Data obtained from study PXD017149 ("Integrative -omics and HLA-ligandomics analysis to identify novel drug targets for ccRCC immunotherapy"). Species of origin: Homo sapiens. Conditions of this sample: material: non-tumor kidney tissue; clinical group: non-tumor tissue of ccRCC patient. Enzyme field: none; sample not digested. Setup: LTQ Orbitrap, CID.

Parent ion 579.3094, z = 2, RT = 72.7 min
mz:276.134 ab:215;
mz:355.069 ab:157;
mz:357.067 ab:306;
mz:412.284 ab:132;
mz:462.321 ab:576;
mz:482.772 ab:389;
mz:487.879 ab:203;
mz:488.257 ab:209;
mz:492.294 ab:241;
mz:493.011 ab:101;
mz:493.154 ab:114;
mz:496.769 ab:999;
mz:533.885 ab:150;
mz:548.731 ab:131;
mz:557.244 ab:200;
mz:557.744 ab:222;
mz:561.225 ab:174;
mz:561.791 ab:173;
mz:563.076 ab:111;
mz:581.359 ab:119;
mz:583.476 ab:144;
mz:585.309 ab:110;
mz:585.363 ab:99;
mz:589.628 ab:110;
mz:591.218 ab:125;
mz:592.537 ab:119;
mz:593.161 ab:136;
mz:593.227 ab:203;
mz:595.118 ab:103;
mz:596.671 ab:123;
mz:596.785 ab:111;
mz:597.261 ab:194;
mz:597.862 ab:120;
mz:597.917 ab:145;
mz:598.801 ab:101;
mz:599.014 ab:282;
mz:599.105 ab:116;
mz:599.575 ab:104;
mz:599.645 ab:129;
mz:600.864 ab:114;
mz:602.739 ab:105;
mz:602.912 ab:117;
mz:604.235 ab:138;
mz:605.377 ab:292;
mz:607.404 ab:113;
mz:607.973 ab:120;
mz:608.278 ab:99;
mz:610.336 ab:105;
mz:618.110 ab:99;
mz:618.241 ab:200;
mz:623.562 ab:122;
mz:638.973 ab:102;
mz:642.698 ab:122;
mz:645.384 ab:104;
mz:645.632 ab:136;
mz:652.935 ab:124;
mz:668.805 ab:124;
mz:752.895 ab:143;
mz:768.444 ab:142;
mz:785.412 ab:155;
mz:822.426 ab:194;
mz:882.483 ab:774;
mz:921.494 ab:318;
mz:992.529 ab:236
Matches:
1) FQNYLRVAF [0.99]
Chemical formula: C56H80N14O13; Intensity explained: 31%; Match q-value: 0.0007; Protein match: Ras and Rab interactor 2 (RIN2, Q8WYP3); Residues: 787-795; Species: Homo sapiens; Observed mass: 1156.604 Da
Ions assigned:
- 492.29: y4
- 605.38: y5
- 768.44: y6
- 882.48: y7
- 276.13: b2
- 822.43: b6
- 921.49: b7
- 992.53: b8
- 496.77: b8++
- 488.26: b8-NH3++